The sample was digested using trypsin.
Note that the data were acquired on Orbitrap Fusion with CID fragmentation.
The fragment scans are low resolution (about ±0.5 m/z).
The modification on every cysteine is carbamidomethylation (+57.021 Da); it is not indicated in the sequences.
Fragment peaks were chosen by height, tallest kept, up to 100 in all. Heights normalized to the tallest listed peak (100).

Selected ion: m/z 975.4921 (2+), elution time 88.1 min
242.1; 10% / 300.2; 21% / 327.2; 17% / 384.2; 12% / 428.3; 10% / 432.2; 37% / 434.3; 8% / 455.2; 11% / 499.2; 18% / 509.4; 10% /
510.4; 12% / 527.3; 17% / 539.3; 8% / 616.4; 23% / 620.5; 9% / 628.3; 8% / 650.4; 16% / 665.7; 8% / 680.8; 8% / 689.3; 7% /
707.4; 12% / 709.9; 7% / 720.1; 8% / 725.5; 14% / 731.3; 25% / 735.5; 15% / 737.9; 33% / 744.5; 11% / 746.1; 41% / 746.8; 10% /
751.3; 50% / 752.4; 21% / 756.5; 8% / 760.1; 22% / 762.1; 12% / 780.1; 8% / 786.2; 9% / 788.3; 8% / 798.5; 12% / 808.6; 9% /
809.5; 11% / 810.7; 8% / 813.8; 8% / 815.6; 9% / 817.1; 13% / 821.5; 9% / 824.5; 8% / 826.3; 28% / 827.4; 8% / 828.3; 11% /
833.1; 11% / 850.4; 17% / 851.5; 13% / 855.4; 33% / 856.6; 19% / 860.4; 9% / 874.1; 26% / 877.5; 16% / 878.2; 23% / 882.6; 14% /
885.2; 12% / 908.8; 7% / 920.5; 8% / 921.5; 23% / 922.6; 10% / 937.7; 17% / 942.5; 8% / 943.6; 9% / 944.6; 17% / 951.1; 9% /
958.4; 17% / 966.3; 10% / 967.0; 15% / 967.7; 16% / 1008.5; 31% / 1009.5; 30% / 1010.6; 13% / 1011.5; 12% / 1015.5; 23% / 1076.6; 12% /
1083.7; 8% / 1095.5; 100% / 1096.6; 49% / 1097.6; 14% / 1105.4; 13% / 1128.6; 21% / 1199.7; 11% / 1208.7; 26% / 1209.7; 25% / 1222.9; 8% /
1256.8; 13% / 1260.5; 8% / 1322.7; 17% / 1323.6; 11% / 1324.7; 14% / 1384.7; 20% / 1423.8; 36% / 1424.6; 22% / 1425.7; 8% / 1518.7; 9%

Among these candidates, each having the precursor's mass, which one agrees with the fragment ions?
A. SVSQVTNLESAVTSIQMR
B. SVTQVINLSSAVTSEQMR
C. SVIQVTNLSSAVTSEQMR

Which one? C, SVIQVTNLSSAVTSEQMR. Matches among the b and y ions: 5 for A, 14 for B and 20 for C.

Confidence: 90%
Labelled peaks:
* 434.3 = y3
* 650.4 = y5
* 751.3 = y6
* 850.4 = y7
* 921.5 = y8
* 1008.5 = y9
* 1095.5 = y10
* 1208.7 = y11
* 1322.7 = y12
* 1423.8 = y13
* 762.1 = y14^2
* 882.6 = y16^2
* 300.2 = b3
* 428.3 = b4
* 527.3 = b5
* 628.3 = b6
* 855.4 = b8
* 942.5 = b9
* 1199.7 = b12
* 509.4 = b5-H2O
* 510.4 = b5-NH3
* 1083.7 = b11-NH3
* 752.4 = y6+i
* 856.6 = b8+i
* 922.6 = y8+i
* 1096.6 = y10+i
* 1209.7 = y11+i
* 1323.6 = y12+i
* 1424.6 = y13+i